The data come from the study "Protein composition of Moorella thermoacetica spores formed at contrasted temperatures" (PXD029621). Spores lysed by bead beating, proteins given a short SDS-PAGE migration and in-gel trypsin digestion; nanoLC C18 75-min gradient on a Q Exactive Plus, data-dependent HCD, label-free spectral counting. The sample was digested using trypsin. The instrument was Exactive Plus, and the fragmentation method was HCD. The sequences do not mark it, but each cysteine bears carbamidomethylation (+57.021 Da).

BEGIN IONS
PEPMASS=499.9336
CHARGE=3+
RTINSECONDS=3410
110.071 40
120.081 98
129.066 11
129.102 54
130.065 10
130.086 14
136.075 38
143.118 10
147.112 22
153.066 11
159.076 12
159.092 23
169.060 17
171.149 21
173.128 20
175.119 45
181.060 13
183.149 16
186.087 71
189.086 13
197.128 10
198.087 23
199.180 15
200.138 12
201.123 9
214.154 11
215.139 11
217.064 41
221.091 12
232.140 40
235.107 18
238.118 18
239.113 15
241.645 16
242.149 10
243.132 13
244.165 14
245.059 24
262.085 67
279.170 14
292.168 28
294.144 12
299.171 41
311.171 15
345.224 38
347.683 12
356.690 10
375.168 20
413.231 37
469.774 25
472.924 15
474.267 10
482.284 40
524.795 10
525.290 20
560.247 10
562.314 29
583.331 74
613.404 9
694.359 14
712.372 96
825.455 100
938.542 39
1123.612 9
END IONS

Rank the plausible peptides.
M[Oxidation]NLGQILETHLGR - 0.99

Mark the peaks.
175.119 = y1 | 232.140 = y2 | 345.224 = y3 | 482.284 = y4 | 241.645 = y4 2+ | 583.331 = y5 | 292.168 = y5 2+ | 712.372 = y6 | 356.690 = y6 2+ | 825.455 = y7 | 413.231 = y7 2+ | 938.542 = y8 | 469.774 = y8 2+ | 1123.612 = y10 | 562.314 = y10 2+ | 262.085 = b2 | 375.168 = b3 | 560.247 = b5 | 694.359 = y6-H2O | 347.683 = y6-H2O 2+ | 524.795 = y9-H2O 2+ | 525.290 = y9-NH3 2+ | 198.087 = b2-CH4SO | 245.059 = b2-NH3 | 311.171 = b3-CH4SO | 186.087 = GQ internal | 214.154 = QI-CO internal | 215.139 = LE-CO internal | 239.113 = TH internal | 242.149 = QI internal | 243.132 = LE internal | 299.171 = LGQ internal | 110.071 = H immonium

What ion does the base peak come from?
The peak at m/z 825.455 is y7: the last 7 residues (LETHLGR), charge 1+.

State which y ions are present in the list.
y1, y2, y3, y4, y5, y6, y7, y8 and y10.

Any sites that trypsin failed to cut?
None were missed.

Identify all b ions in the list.
b2, b3 and b5.